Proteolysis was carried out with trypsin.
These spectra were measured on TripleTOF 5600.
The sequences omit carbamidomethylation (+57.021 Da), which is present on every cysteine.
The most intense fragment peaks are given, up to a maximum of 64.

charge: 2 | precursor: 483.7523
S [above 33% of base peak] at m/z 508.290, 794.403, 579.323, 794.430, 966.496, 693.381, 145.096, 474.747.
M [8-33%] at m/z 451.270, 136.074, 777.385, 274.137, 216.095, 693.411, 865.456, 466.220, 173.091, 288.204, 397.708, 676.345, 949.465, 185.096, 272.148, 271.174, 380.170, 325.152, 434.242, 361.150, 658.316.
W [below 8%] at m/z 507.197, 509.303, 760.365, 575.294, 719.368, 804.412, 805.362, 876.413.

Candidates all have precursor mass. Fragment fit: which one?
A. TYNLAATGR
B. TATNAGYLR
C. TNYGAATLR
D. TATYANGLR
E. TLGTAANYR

Answer: B
Matched b and y ions by option: 1 for A, 10 for B, 3 for C, 7 for D and 1 for E.

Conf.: secure
Ion assignments:
508.290  y4
794.403  y7
579.323  y5
966.496  parent
693.381  y6
145.096  a2
474.747  parent-H2O^2
451.270  y3
136.074  immonium Y
777.385  y7-NH3
274.137  b3
865.456  y8
173.091  b2
288.204  y2
397.708  y7^2
676.345  y6-NH3
271.174  y2-NH3
434.242  y3-NH3